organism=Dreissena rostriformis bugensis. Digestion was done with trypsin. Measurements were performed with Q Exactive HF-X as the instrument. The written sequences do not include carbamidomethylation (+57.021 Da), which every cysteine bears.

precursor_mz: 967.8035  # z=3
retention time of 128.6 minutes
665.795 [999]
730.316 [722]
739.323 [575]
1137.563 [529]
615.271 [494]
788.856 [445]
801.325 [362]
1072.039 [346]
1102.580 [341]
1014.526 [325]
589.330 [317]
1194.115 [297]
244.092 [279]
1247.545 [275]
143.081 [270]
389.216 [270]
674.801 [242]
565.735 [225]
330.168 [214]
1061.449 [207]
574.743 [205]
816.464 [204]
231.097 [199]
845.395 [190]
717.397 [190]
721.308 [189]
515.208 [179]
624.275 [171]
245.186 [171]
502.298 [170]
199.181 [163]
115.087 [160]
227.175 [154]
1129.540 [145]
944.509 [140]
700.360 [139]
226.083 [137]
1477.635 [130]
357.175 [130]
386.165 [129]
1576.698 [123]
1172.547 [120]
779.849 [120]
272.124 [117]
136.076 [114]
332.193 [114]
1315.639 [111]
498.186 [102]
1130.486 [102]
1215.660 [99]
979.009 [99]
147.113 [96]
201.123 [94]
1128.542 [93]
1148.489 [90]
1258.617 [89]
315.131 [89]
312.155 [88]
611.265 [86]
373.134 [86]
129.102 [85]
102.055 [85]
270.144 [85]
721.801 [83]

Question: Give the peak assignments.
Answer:
y1+ 147.113
y3+ 332.193
y4+ 389.216
y5+ 502.298
y6+ 589.330
y7+ 717.397
y8+ 816.464
y9+ 944.509
y11+ 1102.580
y12+ 1215.660
y18++ 979.009
y19++ 1014.526
y20++ 1072.039
y21++ 1137.563
y22++ 1194.115
y23++ 1258.617
y24++ 1315.639
b2+ 143.081
b3+ 272.124
b4+ 386.165
b5+ 515.208
b12++ 665.795
y1-H2O+ 129.102
y7-NH3+ 700.360
y21-H2O++ 1128.542
b5-NH3+ 498.186
b6-NH3+ 611.265
a2+ 115.087
internal LS 201.123
internal EN-H2O 226.083
internal EN 244.092
internal ELS-H2O 312.155
internal AEN 315.131
internal ELS 330.168
internal NEL 357.175
internal ENE 373.134
imm. E 102.055

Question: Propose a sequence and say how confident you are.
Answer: AAENELMDANDRLNELSAQVQSLGGQK
Chance of being right: 99%

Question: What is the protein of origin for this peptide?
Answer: Myosin tail domain-containing protein (DPMN_036197, A0A9D4MAI0, Dreissena polymorpha), residues 905 to 931 (other genes whose proteins hold it: 1).